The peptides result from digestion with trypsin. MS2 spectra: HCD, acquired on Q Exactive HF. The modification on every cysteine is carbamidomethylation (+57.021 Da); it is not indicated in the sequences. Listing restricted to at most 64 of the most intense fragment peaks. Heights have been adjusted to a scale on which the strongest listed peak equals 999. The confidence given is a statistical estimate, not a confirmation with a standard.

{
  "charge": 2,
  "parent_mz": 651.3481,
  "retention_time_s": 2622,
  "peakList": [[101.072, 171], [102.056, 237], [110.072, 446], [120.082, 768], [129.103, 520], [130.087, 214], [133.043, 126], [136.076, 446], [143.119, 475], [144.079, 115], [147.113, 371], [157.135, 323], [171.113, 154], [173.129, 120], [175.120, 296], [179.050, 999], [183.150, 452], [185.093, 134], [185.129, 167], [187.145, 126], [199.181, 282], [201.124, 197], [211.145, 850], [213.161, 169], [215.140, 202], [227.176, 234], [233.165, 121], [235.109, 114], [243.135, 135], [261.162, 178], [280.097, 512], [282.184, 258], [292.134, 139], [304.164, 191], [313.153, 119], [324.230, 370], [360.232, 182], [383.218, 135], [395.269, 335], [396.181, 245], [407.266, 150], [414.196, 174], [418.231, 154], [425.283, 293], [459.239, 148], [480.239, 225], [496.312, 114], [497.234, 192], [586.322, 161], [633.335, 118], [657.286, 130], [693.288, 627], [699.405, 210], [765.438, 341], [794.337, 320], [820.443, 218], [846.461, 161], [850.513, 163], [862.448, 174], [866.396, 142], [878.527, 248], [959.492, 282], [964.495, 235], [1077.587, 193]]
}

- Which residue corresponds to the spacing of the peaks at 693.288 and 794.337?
  It works out to 101.049, which fits threonine (T) (residue mass 101.048).

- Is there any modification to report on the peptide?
  No, none.

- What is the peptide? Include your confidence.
  #1 AIPLITPGSATTC (99%)

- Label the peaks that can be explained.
  imm(C(cam)) 133.043; a2 157.135; y1 179.050; b2 185.129; y2 280.097; b3 282.184; int. PGSA 313.153; int. IPL 324.230; b4 395.269; y7 693.288; y8 794.337; b9 850.513

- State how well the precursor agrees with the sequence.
  Calculated m/z: 651.3421; error: +9.2 ppm.

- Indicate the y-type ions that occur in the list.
  y1, y2, y7 and y8.

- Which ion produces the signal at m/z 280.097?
  The signal at m/z 280.097 is annotated y2: the last 2 residues (TC), charge 1+.